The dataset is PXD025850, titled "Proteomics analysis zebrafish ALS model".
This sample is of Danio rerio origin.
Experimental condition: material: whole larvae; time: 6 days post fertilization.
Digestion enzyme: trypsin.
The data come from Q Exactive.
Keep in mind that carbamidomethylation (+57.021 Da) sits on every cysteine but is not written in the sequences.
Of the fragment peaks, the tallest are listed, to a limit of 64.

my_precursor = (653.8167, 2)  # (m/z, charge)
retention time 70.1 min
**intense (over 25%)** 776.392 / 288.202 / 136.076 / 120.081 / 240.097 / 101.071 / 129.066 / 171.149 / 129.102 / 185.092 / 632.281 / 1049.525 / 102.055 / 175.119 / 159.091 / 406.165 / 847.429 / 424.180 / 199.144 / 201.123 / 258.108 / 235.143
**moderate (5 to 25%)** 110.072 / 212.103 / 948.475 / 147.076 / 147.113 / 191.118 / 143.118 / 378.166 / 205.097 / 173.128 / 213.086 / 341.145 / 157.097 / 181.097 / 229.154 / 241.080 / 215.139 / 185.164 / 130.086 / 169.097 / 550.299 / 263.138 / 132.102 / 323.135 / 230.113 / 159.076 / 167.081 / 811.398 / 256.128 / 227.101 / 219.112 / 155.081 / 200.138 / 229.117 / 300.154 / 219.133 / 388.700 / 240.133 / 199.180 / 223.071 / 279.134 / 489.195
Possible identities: {"EQTTAPEFDLR": "99%"}
PTMs: none; Chemical formula: C56H87N15O21; Precursor error: -1.0 ppm; Matched intensity: 40%; Cleavages seen: 7 of 10; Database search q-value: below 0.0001; Protein: Titin isoform X1 (ttn.2, A0AC58GHF7); Observed mass: 1305.619 Da
Matched peaks: 101.071 (immonium Q), 102.055 (a1), 120.081 (immonium F), 175.119 (y1), 230.113 (a2), 240.097 (b2-H2O), 241.080 (b2-NH3), 258.108 (b2), 288.202 (y2), 341.145 (b3-H2O), 388.700 (y6++), 489.195 (internal-PEFD), 550.299 (y4), 776.392 (y6), 847.429 (y7), 948.475 (y8), 1049.525 (y9)